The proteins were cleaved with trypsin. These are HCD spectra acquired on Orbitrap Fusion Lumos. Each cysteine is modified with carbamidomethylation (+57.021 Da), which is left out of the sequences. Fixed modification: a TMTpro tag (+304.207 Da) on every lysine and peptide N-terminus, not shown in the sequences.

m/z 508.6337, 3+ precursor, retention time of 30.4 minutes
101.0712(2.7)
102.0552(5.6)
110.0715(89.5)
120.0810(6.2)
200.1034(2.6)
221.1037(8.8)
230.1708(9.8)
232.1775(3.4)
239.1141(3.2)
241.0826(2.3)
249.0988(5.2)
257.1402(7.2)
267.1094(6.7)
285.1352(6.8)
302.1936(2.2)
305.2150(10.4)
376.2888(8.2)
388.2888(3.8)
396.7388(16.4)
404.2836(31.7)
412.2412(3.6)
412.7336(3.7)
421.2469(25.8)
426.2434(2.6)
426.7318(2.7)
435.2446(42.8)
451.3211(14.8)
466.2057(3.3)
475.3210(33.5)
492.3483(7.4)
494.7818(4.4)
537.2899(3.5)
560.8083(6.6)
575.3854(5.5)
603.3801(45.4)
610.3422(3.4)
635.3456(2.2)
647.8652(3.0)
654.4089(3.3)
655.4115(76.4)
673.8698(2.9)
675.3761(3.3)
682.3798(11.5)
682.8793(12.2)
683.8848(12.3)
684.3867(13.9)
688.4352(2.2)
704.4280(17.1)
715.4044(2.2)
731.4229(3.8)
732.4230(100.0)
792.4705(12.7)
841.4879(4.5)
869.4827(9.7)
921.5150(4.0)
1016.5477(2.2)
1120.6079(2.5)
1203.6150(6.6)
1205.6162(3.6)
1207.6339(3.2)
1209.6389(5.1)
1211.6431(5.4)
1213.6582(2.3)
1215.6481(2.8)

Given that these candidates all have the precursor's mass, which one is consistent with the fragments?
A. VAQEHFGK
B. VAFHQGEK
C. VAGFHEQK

A - VAQEHFGK.

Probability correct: 0.99
Annotation:
imm. Q	101.0712
imm. E	102.0552
imm. H	110.0715
imm. F	120.0810
int(AQ)	200.1034
int(EH-CO)	239.1141
int(EH-H2O)	249.0988
int(HF-CO)	257.1402
int(EH)	267.1094
int(HF)	285.1352
intact tag	305.2150
a1	376.2888
y4(2+)	396.7388
b1	404.2836
b5-H2O(2+)	426.2434
b5-NH3(2+)	426.7318
b5(2+)	435.2446
y1	451.3211
int(AQEH)	466.2057
b2	475.3210
b7(2+)	537.2899
y7(2+)	560.8083
a3	575.3854
b3	603.3801
y3	655.4115
a4	704.4280
b4	732.4230
y4	792.4705
a5	841.4879
b5	869.4827
y5	921.5150
b6	1016.5477
y7	1120.6079